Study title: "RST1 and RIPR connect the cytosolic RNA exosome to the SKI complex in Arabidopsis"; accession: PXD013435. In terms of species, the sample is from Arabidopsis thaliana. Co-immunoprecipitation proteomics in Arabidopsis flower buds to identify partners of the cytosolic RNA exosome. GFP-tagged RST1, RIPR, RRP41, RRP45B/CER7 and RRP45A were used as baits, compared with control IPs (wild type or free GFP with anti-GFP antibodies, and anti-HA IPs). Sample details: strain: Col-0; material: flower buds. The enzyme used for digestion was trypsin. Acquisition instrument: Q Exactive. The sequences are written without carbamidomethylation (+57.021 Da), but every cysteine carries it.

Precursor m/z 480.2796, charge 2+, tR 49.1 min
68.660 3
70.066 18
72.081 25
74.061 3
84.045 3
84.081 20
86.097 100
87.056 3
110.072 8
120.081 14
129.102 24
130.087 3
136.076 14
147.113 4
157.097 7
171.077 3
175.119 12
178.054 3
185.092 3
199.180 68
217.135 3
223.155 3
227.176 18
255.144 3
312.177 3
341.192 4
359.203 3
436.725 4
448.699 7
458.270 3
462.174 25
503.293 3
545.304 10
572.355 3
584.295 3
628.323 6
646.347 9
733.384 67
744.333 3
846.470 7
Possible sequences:
1) IISTSVSPR (confidence 99%)
Mods: none; Theoretical neutral mass: 958.5447 Da; Intensity explained: 68%; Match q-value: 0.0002; Protein match: (thale cress) hypothetical protein (At1g16520, A0A178W1A5); Species: Arabidopsis thaliana; Order not fixed by the main ion series: S7-P8
Annotated peaks: {"175.119": "y1", "359.203": "y3", "458.270": "y4", "545.304": "y5", "646.347": "y6", "733.384": "y7", "846.470": "y8", "227.176": "b2", "255.144": "y2-NH3", "341.192": "y3-H2O", "199.180": "a2", "157.097": "internal SP-CO", "185.092": "internal SP", "70.066": "immonium P", "72.081": "immonium V", "74.061": "immonium T", "86.097": "immonium L/I"}